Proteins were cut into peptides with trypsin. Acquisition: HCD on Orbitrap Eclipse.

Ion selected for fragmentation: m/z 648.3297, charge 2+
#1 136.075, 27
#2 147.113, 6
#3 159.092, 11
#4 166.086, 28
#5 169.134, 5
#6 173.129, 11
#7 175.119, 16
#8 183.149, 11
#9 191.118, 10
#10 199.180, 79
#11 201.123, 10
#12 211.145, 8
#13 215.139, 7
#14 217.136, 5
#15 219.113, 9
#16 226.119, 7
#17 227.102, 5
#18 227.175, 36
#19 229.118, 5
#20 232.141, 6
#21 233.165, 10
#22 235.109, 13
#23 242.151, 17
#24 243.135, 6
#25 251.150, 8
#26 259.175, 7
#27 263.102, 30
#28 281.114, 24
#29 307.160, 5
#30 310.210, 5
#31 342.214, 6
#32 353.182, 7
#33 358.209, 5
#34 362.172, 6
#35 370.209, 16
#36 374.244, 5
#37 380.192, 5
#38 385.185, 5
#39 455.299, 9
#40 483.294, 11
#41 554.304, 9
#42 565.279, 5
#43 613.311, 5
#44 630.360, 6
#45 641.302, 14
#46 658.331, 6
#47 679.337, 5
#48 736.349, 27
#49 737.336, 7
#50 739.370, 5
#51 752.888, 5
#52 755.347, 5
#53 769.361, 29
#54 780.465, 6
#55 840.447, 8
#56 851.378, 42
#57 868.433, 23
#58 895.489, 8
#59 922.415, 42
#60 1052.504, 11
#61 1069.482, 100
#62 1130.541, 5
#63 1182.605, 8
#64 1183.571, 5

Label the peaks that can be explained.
[(175.119, "y1"), (232.141, "y2"), (736.349, "y6"), (851.378, "y7"), (922.415, "y8"), (1069.482, "y9"), (227.175, "b2"), (374.244, "b3"), (199.180, "a2"), (191.118, "FA-CO internal"), (219.113, "FA internal"), (159.092, "imm. W")]

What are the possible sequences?
IIFADGNFWGR [0.99]

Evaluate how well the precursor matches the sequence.
Error -0.8 ppm vs. calculated m/z 648.3302.

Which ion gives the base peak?
Ion y9 is the peak at m/z 1069.482: the last 9 residues (FADGNFWGR), charge 1+.

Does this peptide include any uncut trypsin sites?
None.